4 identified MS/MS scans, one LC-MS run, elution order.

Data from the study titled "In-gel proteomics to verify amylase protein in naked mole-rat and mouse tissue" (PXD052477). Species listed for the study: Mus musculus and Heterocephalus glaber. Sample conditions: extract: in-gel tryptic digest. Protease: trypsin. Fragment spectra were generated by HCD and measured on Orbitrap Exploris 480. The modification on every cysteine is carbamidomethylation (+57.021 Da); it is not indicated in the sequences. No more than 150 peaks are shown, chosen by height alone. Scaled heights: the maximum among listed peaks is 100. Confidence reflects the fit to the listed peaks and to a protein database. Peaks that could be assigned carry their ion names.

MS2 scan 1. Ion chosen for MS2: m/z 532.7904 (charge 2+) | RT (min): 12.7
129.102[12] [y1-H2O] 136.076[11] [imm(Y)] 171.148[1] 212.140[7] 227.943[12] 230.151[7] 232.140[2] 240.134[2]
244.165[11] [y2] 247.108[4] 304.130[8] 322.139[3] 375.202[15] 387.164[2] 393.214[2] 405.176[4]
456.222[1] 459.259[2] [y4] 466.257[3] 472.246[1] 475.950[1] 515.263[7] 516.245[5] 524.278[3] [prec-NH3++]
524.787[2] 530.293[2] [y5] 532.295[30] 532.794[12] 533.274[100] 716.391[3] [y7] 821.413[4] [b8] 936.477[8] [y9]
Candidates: {"KGYSVASQPK": "99%"}
Mods: none | Matched intensity: 20%

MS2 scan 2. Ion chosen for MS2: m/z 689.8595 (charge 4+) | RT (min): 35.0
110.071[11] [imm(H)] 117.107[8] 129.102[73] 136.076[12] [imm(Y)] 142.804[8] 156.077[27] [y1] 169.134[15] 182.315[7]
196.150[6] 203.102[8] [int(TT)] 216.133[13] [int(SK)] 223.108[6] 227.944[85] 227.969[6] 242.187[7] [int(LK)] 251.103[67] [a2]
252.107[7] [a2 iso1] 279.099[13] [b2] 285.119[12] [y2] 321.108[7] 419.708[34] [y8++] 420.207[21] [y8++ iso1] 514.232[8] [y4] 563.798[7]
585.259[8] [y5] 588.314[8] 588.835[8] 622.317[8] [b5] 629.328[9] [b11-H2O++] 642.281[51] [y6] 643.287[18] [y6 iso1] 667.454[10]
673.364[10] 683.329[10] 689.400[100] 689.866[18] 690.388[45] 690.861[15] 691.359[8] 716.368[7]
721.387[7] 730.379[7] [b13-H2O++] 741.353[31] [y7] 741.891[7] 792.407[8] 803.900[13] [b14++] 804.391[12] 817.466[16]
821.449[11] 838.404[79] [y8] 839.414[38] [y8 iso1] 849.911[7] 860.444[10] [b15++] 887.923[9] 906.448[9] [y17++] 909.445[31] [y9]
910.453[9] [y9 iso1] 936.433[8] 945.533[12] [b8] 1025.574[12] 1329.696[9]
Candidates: {"DYSKKPILNDTTTELKAPVGATQEH": "99%"}
Mods: none | Matched intensity: 50%

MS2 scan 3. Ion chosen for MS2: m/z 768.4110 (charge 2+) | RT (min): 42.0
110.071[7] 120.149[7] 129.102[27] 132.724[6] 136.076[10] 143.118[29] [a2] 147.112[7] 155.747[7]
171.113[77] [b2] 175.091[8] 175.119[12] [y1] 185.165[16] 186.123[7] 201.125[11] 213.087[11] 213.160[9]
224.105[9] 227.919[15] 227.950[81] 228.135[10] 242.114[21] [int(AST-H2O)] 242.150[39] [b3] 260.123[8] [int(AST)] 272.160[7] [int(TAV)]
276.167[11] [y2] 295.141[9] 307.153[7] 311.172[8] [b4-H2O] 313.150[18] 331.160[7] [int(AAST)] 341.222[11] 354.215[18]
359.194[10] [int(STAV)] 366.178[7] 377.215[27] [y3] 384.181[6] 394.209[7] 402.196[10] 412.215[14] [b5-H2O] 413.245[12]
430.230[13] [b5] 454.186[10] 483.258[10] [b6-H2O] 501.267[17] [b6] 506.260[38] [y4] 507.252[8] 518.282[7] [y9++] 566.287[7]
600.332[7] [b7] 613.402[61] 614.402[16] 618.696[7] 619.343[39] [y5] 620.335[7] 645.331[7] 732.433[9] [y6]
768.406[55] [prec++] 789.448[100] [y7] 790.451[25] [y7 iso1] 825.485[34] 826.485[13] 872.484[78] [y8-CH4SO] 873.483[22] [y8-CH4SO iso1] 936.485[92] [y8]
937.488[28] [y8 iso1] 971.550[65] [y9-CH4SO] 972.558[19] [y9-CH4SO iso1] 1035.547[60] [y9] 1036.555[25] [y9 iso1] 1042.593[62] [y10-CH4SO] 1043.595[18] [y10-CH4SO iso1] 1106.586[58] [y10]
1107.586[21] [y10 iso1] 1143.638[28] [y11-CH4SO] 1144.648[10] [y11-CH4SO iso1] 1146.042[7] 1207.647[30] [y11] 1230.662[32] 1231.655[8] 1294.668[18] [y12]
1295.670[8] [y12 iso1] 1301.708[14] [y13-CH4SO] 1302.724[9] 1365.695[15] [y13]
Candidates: {"VAASTAVM(+15.99)GLIETTR": "99%"}
Mods: oxidation on M8 | Matched intensity: 68%

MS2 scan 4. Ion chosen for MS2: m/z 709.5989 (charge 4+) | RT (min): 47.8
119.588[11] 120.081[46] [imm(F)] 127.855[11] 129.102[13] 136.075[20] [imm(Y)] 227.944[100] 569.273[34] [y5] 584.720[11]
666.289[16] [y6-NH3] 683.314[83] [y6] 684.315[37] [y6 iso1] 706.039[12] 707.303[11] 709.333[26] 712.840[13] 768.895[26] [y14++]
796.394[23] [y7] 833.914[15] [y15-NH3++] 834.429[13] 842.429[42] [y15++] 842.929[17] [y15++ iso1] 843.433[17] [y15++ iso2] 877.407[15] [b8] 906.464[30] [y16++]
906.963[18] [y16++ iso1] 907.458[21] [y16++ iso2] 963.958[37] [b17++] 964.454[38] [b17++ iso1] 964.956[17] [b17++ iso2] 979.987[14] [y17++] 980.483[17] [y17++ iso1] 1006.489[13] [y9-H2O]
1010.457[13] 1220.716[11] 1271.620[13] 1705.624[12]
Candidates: {"GIKDQDGYFQFLGRADDIINSSGYR": "90%"}
Mods: none | Matched intensity: 69%